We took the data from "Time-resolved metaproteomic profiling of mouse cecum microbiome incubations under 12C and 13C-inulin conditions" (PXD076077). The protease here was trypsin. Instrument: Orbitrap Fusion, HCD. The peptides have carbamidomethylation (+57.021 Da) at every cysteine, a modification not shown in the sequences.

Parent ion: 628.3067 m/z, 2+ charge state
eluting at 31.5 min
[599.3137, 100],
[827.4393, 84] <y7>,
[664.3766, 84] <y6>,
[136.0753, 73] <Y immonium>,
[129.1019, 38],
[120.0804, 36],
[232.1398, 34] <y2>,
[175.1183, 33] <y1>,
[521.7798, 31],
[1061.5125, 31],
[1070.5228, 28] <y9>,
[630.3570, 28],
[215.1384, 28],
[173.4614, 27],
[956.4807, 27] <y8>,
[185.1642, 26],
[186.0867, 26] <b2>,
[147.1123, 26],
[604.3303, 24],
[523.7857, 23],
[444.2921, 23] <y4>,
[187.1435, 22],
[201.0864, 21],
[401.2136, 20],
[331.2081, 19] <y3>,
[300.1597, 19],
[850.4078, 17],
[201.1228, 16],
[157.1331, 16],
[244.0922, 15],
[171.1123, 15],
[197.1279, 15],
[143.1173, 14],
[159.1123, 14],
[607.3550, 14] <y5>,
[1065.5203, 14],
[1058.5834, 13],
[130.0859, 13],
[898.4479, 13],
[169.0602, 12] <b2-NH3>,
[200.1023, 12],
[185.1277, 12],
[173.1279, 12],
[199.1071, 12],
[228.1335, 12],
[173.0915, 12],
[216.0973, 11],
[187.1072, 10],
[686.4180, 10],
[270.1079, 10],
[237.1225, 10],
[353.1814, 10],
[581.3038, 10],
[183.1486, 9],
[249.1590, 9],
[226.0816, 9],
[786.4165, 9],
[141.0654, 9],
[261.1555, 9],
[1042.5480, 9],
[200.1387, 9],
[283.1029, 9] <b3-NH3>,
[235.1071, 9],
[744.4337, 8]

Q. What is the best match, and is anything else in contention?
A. ANNEYGYLVGR (99%)